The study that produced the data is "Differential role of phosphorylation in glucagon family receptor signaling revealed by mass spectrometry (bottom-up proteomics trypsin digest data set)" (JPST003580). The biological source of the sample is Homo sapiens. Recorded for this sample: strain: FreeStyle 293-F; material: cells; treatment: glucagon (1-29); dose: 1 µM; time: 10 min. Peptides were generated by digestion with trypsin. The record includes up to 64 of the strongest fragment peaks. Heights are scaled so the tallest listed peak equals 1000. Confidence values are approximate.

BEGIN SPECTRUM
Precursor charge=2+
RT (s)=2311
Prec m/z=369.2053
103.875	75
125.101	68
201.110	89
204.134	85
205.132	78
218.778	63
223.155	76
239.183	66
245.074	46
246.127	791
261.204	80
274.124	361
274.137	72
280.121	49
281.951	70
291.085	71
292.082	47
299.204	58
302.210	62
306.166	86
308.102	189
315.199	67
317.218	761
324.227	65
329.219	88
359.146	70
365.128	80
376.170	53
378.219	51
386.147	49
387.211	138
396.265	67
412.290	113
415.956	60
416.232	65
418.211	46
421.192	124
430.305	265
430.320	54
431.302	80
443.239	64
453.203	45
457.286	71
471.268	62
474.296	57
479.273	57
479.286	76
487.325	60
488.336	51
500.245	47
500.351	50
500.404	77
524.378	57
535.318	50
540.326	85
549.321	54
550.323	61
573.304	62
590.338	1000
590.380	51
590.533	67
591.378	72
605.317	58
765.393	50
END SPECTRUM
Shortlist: {"AMAFLGK": "35%", "AMAFIGK": "35%"}
The I/L forms fit the peaks equally well.
Measured neutral mass: 736.396 Da
Fragment annotation (first sequence):
204.134,y2
246.127,a3
274.124,b3
317.218,y3
421.192,b4
535.318,y5